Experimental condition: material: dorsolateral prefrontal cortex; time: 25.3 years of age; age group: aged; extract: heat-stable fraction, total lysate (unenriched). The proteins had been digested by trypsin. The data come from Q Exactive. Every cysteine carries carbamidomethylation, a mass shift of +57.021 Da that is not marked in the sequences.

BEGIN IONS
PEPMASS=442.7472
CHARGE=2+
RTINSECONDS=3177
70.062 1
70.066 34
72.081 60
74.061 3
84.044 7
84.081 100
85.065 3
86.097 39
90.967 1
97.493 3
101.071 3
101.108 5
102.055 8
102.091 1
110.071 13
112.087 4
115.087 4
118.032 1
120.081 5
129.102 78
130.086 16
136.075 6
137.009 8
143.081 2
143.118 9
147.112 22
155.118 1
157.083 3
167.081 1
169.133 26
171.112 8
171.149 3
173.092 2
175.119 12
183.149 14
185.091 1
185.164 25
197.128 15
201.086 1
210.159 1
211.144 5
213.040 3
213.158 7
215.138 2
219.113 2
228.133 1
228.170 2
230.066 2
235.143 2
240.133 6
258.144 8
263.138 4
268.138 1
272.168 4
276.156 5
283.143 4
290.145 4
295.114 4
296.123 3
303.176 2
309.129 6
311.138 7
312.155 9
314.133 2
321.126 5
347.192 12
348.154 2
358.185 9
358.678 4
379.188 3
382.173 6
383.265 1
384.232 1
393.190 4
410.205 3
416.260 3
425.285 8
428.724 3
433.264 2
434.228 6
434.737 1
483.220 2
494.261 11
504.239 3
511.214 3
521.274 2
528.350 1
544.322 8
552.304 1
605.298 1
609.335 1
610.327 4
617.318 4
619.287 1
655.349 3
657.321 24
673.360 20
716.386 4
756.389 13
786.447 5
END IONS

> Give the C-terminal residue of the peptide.
Residue: lysine (K).

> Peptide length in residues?
Its length is 7 residues.

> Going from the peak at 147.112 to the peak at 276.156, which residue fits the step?
With a residue mass of 129.043, glutamate (E) matches the gap of 129.044.

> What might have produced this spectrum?
KVYFAEK 0.99

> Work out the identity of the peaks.
147.112 y1 | 276.156 y2 | 347.192 y3 | 494.261 y4 | 657.321 y5 | 756.389 y6 | 228.170 b2 | 609.335 b5 | 129.102 y1-H2O | 130.086 y1-NH3 | 258.144 y2-H2O | 210.159 b2-H2O | 211.144 b2-NH3 | 521.274 b4-NH3 | 101.108 a1 | 434.228 precursor-NH3++ | 348.154 internal-FAE | 382.173 internal-YFA | 410.205 internal-VYF | 511.214 internal-YFAE | 72.081 immonium V | 84.044 immonium E-H2O | 84.081 immonium K-NH3 | 102.055 immonium E | 120.081 immonium F | 136.075 immonium Y

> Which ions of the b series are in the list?
b2 and b5.

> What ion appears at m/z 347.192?
The signal at m/z 347.192 is annotated y3: the last 3 residues (AEK), charge 1+.

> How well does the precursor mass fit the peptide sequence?
The calculated m/z comes out at 442.7475, for an error of -0.6 ppm.